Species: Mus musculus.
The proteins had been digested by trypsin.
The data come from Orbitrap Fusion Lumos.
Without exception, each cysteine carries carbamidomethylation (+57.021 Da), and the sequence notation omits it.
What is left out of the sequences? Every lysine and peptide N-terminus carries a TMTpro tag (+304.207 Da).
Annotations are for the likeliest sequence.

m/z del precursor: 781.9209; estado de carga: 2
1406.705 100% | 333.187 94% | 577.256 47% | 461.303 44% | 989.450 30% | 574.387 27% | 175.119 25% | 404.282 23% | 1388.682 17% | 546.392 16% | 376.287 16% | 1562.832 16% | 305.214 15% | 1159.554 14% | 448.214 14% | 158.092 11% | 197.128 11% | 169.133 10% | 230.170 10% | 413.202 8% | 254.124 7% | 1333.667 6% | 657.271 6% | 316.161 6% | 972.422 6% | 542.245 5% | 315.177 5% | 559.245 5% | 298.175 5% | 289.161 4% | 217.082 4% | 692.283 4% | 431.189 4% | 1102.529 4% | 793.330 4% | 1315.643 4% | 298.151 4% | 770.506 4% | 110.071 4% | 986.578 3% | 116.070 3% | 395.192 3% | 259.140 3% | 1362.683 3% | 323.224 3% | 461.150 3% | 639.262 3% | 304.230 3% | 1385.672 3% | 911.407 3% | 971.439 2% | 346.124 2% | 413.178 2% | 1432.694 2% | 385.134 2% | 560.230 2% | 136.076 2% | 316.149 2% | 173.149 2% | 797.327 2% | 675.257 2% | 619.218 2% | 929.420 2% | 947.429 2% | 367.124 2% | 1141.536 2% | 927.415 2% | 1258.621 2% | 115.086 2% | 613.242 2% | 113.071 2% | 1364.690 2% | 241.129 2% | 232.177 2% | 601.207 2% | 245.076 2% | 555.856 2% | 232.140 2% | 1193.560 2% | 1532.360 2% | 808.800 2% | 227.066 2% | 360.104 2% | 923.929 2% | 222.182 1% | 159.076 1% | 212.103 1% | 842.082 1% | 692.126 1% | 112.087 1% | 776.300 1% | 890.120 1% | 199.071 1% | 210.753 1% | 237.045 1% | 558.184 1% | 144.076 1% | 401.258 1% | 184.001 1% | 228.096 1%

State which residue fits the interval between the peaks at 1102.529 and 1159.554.
The residue matching the gap of 57.025 is glycine (G), residue mass 57.021.

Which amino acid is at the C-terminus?
R, that is, arginine.

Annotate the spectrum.
y1 175.119, y3 333.187, y4 448.214, y5 577.256, y6 692.283, y7 793.330, y9 989.450, y10 1102.529, y11 1159.554, b1 404.282, b2 461.303, b3 574.387, b5 770.506, b7 986.578, y1-NH3 158.092, y2-NH3 259.140, y3-H2O 315.177, y3-NH3 316.161, y4-NH3 431.189, y5-H2O 559.245, y5-NH3 560.230, y6-NH3 675.257, y7-NH3 776.300, y9-H2O 971.439, y9-NH3 972.422, y11-H2O 1141.536, a1 376.287, a3 546.392, p 1562.832, int GT 159.076, int PV-CO 169.133, int PV 197.128, int TD-H2O 199.071, int TD 217.082, int DE-H2O 227.066, int DE 245.076, int PVT 298.175, int VTD 316.149, int TDE 346.124, int DEN[Deamidated] 360.104, int PVTD 413.202, int TDEN[Deamidated] 461.150, int PVTDE 542.245, int PVTDEN[Deamidated] 657.271, imm(R-NH3) 112.087, intact tag 305.214

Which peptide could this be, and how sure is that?
VGIPVTDEN[Deamidated]GTR
Confidence: secure, 99%
Alternative assignments: none